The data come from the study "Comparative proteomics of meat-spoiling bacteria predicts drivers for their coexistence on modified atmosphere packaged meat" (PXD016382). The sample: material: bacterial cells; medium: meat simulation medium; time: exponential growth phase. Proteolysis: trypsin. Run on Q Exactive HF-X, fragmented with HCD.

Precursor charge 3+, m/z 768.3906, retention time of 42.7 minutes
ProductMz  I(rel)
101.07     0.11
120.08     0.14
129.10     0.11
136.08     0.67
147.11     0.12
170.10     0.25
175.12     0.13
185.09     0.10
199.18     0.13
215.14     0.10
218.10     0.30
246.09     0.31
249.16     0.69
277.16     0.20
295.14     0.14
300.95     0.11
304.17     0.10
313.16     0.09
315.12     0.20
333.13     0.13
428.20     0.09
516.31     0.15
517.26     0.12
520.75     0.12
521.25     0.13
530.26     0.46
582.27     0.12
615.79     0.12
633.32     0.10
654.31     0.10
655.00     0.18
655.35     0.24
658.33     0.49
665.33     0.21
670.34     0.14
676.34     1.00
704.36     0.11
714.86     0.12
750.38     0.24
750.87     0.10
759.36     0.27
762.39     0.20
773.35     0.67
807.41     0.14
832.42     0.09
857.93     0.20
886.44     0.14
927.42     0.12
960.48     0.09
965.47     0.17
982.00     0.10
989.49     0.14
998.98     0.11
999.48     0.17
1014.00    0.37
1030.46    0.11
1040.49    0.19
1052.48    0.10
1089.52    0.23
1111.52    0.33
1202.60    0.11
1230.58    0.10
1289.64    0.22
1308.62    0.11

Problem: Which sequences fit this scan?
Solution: YLPSQTNAVVSITQM(+15.99)HGGNNR (near certain, 99%)

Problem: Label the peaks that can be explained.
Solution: 175.12 [y1 +R] | 517.26 [y5] | 654.31 [y6 +H] | 1030.46 [y9 +TQM(+15.99)] | 1230.58 [y11 +SI] | 615.79 [y11 2+] | 665.33 [y12 2+ +V] | 714.86 [y13 2+ +V] | 750.38 [y14 2+ +A] | 807.41 [y15 2+ +N] | 857.93 [y16 2+ +T] | 965.47 [y18 2+ +SQ] | 1014.00 [y19 2+ +P] | 676.34 [y19 3+] | 277.16 [b2 +YL] | 633.32 [y12-CH4SO 2+] | 982.00 [y19-CH4SO 2+] | 999.48 [b19-NH3 2+] | 249.16 [a2] | 762.39 [prec-H2O 3+] | 295.14 [internal PSQ-H2O] | 313.16 [internal PSQ] | 101.07 [Imm-Q] | 136.08 [Imm-Y]
Probably mixed in: NMSIEQQAEEVEK, charge 2, m/z 767.87; its peaks: 147.11 [y1] | 246.09 [b2] | 333.13 [b3] | 704.36 [y6] | 960.48 [y8] | 1089.52 [y9] | 1202.60 [y10] | 1289.64 [y11]